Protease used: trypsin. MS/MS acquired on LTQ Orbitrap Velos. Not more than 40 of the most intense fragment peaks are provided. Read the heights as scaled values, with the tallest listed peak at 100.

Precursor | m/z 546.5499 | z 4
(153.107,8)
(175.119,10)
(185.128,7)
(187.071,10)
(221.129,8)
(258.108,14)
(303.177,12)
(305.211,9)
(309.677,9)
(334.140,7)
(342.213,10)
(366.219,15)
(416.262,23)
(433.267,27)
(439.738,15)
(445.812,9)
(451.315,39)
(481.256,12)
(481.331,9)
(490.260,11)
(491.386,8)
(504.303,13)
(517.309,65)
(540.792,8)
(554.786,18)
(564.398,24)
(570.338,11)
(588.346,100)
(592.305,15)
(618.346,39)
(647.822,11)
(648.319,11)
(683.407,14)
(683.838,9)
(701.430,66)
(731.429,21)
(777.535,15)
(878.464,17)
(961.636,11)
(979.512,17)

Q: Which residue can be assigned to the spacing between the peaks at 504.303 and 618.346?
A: It works out to 114.043, which fits asparagine (N) (residue mass 114.043).

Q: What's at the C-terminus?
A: Arginine (R)

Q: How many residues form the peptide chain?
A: Peptide length = 17 residues.

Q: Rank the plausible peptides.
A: (+304.21)-QANLM(+15.99)TFGEAVLATIQR - 99%

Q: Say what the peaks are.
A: 175.119 -> y1 | 185.128 -> internal LA | 187.071 -> internal GE | 258.108 -> internal GEA | 303.177 -> y2 | 305.211 -> whole tag | 334.140 -> internal FGE | 342.213 -> y6-H2O²⁺ | 416.262 -> y3 | 433.267 -> b1 | 504.303 -> b2 | 517.309 -> y4 | 570.338 -> y5-H2O | 588.346 -> y5 | 618.346 -> b3 | 683.407 -> y6-H2O | 701.430 -> y6 | 731.429 -> b4 | 878.464 -> b5 | 979.512 -> b6

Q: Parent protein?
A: Isocitrate lyase (PHATRDRAFT_51088, B7G518), residues 351 to 367.

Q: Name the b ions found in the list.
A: b1, b2, b3, b4, b5 and b6.

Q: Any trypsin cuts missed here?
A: Zero missed sites.

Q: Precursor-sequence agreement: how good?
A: The calculated m/z comes out at 546.5503, for an error of -0.8 ppm.